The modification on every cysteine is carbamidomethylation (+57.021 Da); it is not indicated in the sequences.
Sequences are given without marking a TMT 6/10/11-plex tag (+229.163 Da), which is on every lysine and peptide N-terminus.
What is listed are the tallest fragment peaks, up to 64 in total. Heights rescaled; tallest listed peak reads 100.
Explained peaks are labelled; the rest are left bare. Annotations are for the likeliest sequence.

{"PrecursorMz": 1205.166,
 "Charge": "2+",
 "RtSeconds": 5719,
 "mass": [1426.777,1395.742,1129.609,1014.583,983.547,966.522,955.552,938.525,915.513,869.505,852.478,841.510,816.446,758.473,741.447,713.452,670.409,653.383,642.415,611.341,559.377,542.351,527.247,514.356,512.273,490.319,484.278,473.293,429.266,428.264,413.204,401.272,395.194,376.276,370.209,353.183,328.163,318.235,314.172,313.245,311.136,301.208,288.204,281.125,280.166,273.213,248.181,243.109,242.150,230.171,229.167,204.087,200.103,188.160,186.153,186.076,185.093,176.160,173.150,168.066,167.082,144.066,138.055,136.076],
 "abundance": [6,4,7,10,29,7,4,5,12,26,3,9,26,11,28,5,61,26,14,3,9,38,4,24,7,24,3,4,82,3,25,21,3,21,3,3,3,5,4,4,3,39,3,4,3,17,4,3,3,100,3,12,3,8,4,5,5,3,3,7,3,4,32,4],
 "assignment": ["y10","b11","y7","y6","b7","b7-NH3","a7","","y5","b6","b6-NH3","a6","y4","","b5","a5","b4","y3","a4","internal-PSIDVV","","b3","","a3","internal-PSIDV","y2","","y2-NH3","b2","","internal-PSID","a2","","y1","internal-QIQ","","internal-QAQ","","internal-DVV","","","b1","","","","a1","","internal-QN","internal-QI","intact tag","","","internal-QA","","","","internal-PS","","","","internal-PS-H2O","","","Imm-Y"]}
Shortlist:
#1 AQIQAQNPSIDVVYYNK	very strong, 99%
Theoretical neutral mass: 2408.3106 Da
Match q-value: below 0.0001
From protein: Sideroflexin-3 (Sfxn3, Q91V61)
Location: 303-319
Organism: Mus musculus

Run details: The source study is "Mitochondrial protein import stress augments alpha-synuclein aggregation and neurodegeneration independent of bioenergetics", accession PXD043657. This sample is of Mus musculus origin. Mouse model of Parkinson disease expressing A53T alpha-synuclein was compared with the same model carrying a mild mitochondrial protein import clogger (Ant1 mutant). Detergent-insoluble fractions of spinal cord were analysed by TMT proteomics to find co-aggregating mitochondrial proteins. Triton X-100 insoluble spinal cord fraction, EasyPep trypsin/Lys-C digestion, TMT labelling, pooled, high-pH reversed-phase fractionation into 8 fractions, 135 min nanoLC gradient, Orbitrap Fusion Lumos, MS2 at 50k resolution. The proteins were cleaved with trypsin. Spectra were acquired on Orbitrap Fusion Lumos.